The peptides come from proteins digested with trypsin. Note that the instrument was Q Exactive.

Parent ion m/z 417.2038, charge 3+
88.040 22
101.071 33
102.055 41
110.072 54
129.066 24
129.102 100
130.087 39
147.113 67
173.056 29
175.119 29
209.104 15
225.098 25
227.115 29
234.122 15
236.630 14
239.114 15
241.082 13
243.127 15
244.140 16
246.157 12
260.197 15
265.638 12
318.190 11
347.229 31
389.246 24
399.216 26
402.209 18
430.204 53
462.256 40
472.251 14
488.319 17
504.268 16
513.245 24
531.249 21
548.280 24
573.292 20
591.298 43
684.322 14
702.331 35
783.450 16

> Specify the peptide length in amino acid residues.
A total of 11 residues.

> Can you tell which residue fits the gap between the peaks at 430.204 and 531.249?
Measured gap 101.045 versus residue mass 101.048: a match to threonine (T).

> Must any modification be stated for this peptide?
No modifications to list.

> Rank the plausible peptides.
1) SRGETQEDSLK - 0.99

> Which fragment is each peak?
  88.040 immonium D
  101.071 immonium Q
  102.055 immonium E
  129.102 y(1)-H2O
  130.087 y(1)-NH3
  147.113 y(1)
  227.115 b(2)-NH3
  244.140 b(2)
  260.197 y(2)
  347.229 y(3)
  402.209 a(4)
  430.204 b(4)
  462.256 y(4)
  513.245 b(5)-H2O
  531.249 b(5)
  573.292 y(5)-H2O
  591.298 y(5)
  702.331 y(6)-NH3

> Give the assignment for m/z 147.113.
m/z 147.113 is identified as y(1), representing the last residue (K), charge 1+.

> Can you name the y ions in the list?
y1, y2, y3, y4 and y5.